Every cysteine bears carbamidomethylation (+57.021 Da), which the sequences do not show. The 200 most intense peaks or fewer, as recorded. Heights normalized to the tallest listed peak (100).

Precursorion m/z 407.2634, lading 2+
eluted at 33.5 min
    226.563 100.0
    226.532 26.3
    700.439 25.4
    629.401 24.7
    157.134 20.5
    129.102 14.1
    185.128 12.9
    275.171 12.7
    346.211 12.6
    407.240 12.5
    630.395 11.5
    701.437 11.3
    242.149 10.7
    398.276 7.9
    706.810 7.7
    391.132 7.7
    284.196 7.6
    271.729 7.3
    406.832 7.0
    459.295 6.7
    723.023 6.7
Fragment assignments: 275.171 [y3], 346.211 [y4], 459.295 [y5], 629.401 [y7], 700.439 [y8], 185.128 [b2], 242.149 [b3], 129.102 [y1-H2O], 157.134 [a2], 284.196 [int GII], 701.437 [y8 iso1]
Top hit: IAGIIAGAK
Estimated probability: 99%
Modifications: none
Elemental formula: C37H68N10O10
Precursor mass error: +0.3 ppm
Share of listed intensity explained: 45%
Backbone bonds with an ion: 6 of 8
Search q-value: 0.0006

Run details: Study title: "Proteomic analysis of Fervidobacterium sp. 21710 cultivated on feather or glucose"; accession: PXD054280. Recorded for this sample: organism: Fervidobacterium sp; strain: DSM 21710; genome: CP126500. The proteins had been digested by trypsin. Run on Orbitrap Exploris 480.